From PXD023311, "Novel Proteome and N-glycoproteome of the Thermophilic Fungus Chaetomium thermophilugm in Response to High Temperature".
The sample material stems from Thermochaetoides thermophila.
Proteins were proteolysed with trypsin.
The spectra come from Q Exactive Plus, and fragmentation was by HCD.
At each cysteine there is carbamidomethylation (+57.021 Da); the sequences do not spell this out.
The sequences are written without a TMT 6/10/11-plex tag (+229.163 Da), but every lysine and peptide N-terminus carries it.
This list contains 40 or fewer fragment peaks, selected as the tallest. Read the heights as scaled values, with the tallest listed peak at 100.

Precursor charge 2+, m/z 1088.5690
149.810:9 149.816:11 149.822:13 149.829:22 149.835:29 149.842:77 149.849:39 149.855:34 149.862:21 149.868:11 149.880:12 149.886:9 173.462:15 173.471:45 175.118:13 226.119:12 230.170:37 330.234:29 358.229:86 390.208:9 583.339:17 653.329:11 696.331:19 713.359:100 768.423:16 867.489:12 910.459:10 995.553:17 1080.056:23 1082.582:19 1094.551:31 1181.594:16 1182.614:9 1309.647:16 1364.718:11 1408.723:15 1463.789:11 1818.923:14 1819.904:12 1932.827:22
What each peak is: y1 +R at 175.12; y3 +SQ at 390.21; y6 +PPE at 713.36; y10 at 1094.55; y11 +S at 1181.59; y12 +Q at 1309.65; y13 +V at 1408.72; y17 at 1818.92; b1 +Q at 358.23; b3 +PQ at 583.34; b5 +GQ at 768.42; b6 +V at 867.49; b7 +Q at 995.55; b8 +S at 1082.58; b11 +PGQ at 1364.72; b12 +V at 1463.79; y6-NH3 at 696.33; a1 at 330.23; parent-NH3++ at 1080.06; int PQ at 226.12; cleaved tag at 230.17
Match: QPQGQVQSPGQVPPESQR
Assignment confidence: 0.99
Runners-up: none
Modified residues: only the fixed ones
Mass error: -0.0 ppm
Cleavages seen: 10 of 17
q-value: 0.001
Protein: Protein-lysine N-methyltransferase EFM4 (EFM4, G0S6J0)
Neutral mass: 2175.123 Da
Stretches of unproven order: P2-Q3, G4-Q5, P9-Q11, P13-E15, S16-Q17